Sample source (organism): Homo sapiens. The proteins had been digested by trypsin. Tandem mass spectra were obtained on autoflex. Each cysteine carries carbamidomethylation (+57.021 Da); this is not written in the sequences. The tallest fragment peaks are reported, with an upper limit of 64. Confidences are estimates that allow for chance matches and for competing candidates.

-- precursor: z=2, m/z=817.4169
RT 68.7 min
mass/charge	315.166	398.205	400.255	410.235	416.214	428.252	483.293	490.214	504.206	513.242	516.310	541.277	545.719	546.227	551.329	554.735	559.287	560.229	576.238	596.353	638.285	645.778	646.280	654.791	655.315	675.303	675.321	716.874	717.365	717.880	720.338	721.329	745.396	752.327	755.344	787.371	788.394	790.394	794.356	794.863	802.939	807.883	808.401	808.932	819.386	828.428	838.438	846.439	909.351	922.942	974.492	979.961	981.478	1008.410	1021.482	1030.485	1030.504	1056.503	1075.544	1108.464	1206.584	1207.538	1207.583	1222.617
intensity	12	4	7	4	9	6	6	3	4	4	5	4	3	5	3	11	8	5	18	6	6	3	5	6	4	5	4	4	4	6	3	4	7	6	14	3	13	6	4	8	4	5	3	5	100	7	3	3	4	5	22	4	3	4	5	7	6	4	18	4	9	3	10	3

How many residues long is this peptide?
Its length is 16 residues.

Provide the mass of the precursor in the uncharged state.
Computed: 1632.819 Da. Method: (m/z − 1.00728) × 2.

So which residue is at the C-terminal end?
Lysine (K)

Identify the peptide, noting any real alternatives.
GSLGLMTSVLVCPDGK, probability 99%

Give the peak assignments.
974.492 is y9, 1075.544 is y10, 576.238 is y5, 788.394 is y7, 315.166 is b4, 1207.583 is y11+i, 1206.584 is y11, 416.214 is y4, 559.287 is b6, 400.255 is a5, 828.428 is b9-H2O, 745.396 is y14(2+), 428.252 is b5, 675.321 is y6, 541.277 is b6-H2O, 410.235 is b5-H2O, 398.205 is y4-H2O, 808.401 is prec-H2O(2+), 846.439 is b9

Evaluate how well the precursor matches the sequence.
Since the calculated m/z is 817.4180, the error works out to -1.4 ppm.

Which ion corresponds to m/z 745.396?
m/z 745.396 is due to y14(2+), that is, the last 14 residues (LGLMTSVLVCPDGK), charge 2+.